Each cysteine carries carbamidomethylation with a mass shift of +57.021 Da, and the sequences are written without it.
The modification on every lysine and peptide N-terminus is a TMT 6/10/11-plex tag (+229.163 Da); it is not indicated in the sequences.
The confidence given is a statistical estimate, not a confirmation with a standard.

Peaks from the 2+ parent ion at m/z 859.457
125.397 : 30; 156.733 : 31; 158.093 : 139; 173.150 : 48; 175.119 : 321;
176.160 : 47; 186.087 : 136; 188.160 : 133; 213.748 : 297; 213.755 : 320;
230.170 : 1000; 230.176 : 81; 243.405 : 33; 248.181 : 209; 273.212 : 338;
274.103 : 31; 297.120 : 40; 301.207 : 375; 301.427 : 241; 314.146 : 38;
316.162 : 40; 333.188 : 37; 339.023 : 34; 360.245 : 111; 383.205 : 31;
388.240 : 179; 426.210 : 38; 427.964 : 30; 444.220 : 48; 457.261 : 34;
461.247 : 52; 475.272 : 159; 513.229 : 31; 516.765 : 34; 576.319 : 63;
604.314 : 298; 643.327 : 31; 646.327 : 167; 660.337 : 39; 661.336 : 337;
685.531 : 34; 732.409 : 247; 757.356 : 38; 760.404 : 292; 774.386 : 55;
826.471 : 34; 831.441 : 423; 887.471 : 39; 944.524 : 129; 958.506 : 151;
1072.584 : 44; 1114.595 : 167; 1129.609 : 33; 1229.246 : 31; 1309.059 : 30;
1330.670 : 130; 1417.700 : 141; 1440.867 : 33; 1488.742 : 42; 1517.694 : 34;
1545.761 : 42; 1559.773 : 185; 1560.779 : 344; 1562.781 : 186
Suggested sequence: ASSEGVAIQGQQGTR
Estimated probability: 0.99
Modifications: only the fixed ones
Elemental formula: C67[13C]4H121N22[15N]O26
Matched intensity: 68%
Cleavages seen: 13 of 14
Source protein: MKIAA0225 protein (Nup205, Q6ZQG1)
Protein positions: 129-143
Protein's organism: Mus musculus
Fragment ions: 158.093 y1-NH3 | 175.119 y1 | 186.087 internal QG | 230.170 tag ion | 273.212 a1 | 274.103 internal SEG | 301.207 b1 | 314.146 internal QGQ | 316.162 y3-NH3 | 333.188 y3 | 360.245 a2 | 388.240 b2 | 444.220 y4-NH3 | 457.261 b3-H2O | 461.247 y4 | 475.272 b3 | 576.319 a4 | 604.314 b4 | 643.327 b5-H2O | 646.327 y6 | 661.336 b5 | 732.409 a6 | 757.356 y7-NH3 | 760.404 b6 | 774.386 y7 | 831.441 b7 | 887.471 y8 | 944.524 b8 | 958.506 y9 | 1072.584 b9 | 1114.595 y11 | 1129.609 b10 | 1330.670 y13 | 1417.700 y14

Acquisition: The sample under study is from Mus musculus. Sample conditions: run type: fraction series; material: hippocampus; time: 12 months of age; extract: RIPA-insoluble fraction (8 M urea, 2% SDS); tmt mix: wild type and N40K transgenic; fraction: 25. Protein digestion was performed with trypsin. Instrument and fragmentation method: Q Exactive HF, HCD.